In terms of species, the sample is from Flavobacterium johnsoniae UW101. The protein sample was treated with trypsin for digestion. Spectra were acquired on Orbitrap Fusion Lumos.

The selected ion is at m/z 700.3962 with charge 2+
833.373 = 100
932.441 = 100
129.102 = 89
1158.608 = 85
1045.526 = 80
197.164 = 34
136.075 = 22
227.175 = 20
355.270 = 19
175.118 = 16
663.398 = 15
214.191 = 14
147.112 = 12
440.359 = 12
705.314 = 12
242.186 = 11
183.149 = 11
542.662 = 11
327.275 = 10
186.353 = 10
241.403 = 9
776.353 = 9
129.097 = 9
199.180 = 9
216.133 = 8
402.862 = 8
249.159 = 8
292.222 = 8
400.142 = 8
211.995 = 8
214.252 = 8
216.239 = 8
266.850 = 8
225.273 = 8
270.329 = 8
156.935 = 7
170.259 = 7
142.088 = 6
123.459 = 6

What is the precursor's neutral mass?
1398.778 Da [(m/z − 1.00728) × 2].

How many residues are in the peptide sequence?
13 residues.

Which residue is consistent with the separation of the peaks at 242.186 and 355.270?
Subtraction gives 113.084, which matches the residue mass of leucine or isoleucine (L/I) (113.084).

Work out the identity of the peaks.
[(175.118, "y1"), (705.314, "y6"), (776.353, "y7"), (833.373, "y8"), (932.441, "y9"), (1045.526, "y10"), (1158.608, "y11"), (242.186, "b2"), (355.270, "b3"), (214.191, "a2"), (327.275, "a3"), (199.180, "internal II-CO"), (227.175, "internal II")]

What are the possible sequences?
KIIIVGANETGER
Certainty: 99%